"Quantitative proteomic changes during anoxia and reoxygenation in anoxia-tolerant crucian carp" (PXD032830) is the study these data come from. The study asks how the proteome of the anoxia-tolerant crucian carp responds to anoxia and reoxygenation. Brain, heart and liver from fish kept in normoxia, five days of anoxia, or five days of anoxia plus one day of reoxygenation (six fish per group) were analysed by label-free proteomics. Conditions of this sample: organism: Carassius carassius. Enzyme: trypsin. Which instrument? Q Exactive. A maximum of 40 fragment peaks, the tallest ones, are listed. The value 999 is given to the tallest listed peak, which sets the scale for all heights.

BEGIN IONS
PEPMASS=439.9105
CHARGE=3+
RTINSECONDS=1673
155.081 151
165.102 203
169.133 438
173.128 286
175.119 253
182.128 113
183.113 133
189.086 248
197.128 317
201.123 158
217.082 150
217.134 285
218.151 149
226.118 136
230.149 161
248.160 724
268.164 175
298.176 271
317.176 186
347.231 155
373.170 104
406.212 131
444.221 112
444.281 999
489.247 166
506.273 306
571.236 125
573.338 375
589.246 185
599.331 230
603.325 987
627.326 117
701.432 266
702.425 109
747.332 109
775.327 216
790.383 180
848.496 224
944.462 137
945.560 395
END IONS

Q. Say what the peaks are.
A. 173.128: a2, 183.113: b2-H2O, 201.123: b2, 218.151: y2, 230.149: a3, 373.170: b4, 573.338: y5, 701.432: y6, 848.496: y7, 945.560: y8

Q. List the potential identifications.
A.
- ISGDPFKVQQAK	confident, 99%

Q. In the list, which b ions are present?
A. b2 and b4.

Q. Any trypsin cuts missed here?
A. The sequence shows 1: after K7.